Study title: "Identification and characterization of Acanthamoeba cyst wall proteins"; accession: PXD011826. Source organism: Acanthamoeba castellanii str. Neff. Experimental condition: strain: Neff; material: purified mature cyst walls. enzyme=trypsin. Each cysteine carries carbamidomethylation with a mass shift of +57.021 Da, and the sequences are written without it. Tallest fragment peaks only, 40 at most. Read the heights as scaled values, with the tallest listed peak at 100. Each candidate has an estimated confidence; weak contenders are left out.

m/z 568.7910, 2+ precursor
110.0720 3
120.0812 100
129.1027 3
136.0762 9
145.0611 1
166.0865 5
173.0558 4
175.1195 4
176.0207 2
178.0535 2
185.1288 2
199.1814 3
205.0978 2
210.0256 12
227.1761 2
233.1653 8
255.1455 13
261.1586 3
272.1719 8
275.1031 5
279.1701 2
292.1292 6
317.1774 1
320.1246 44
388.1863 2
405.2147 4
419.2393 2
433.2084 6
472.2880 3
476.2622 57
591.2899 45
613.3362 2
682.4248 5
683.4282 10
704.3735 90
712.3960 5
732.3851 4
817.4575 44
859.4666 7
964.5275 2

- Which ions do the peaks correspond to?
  {"175.1195": "y1", "272.1719": "y2", "419.2393": "y3", "476.2622": "y4", "591.2899": "y5", "704.3735": "y6", "817.4575": "y7", "964.5275": "y8", "173.0558": "b2", "320.1246": "b3", "433.2084": "b4", "255.1455": "y2-NH3", "145.0611": "a2", "292.1292": "a3", "405.2147": "a4", "199.1814": "int(IL-CO)", "205.0978": "int(GF)", "227.1761": "int(IL)", "233.1653": "int(FI-CO)", "261.1586": "int(FI)", "120.0812": "immonium F"}

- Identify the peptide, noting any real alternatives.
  {"DGFILDGFPR": 0.99}

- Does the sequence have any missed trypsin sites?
  It has none.